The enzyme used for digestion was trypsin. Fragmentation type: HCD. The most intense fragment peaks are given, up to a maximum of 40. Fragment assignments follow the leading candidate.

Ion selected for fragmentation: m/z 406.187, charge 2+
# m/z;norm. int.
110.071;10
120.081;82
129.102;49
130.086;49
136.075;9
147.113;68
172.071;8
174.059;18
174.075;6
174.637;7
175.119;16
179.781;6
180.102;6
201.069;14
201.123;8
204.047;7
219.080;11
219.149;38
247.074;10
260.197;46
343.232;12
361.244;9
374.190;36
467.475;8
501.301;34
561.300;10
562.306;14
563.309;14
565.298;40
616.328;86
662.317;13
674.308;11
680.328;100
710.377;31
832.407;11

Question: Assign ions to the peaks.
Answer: 147.113 y1, 260.197 y2, 361.244 y3, 565.298 y5, 680.328 y6, 247.074 b2, 129.102 y1-H2O, 130.086 y1-NH3, 343.232 y3-H2O, 501.301 y5-CH4SO, 616.328 y6-CH4SO, 662.317 y6-H2O, 219.080 a2, 374.190 precursor-CH4SO(2+)

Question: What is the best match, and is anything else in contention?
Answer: MDGM[Oxidation]TIK
Probability: 99%
Other contenders: nothing close

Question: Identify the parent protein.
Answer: Spliceosome associated factor 3, U4/U6 recycling protein (SART3, Q15020), residues 861 to 867.